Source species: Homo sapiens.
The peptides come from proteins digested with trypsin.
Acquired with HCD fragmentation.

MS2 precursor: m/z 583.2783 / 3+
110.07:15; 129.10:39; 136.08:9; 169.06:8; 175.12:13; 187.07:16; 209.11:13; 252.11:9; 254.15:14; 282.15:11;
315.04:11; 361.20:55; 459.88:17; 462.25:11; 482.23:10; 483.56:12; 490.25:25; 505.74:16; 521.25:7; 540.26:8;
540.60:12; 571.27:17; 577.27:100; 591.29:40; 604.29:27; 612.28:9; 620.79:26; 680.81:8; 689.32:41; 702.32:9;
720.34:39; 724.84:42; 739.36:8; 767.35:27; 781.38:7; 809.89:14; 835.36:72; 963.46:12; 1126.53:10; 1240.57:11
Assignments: precursor-18(3+) 577.27, y6 835.36, y2 361.20, y11(2+) 724.84, y10(2+) 689.32, y4 591.29, y5 720.34, b6-18 604.29, b7-18 767.35, y9(2+) 620.79, y3 490.25, b9-18(2+) 505.74, b2 187.07, immonium H 110.07, y13(2+) 809.89, y1 175.12, internal-AH 209.11, y7 963.46, y11(3+) 483.56, y13(3+) isotope 540.60, y9 1240.57, b3-18 282.15, y7(2+) 482.23, y8 1126.53, immonium Y 136.08, internal-HN 252.11, y9-17(2+) 612.28, y5-18 702.32, b2-18 169.06, y10-17(2+) 680.81, y13(3+) 540.26, y12(3+) 521.25, y12(2+) 781.38
Proposed sequence: EGIAHNYKN[Deamidated]ETEWR
Estimated confidence: 99%
Competing matches: none
PTMs: deamidation on N9 | Calculated monoisotopic mass: 1746.7962 Da | Mass error: +9.7 ppm | Matched intensity: 86% | Bonds covered: 13 of 13 | Species: Homo sapiens | Observed mass: 1746.813 Da | Residues whose order the peaks leave open: none